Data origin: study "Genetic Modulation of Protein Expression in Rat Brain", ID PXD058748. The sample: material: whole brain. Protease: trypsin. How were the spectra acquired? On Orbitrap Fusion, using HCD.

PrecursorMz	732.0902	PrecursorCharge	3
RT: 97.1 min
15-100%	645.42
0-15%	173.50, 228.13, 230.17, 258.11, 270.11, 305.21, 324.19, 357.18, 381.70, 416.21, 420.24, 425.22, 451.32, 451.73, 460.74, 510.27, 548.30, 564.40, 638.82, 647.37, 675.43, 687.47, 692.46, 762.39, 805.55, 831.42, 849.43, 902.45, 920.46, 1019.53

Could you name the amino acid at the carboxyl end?
Lysine (K).

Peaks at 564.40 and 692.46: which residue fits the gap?
The gap equals 128.06 and corresponds to glutamine (Q), which has a residue mass of 128.06.

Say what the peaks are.
cleaved tag	305.21
int. VQE	357.18
b1	420.24
y1	451.32
b2	548.30
y2	564.40
b3	647.37
y3-NH3	675.43
y3	692.46
b4	762.39
y4	805.55
b5-H2O	831.42
b5	849.43
b6-H2O	902.45
b6	920.46
b7	1019.53

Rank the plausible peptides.
[TMTpro]-DQVDSAVQELLQLK[TMTpro]
Certainty: 99%

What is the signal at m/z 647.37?
The annotation at m/z 647.37 is b3, which stands for the first 3 residues (DQV), charge 1+.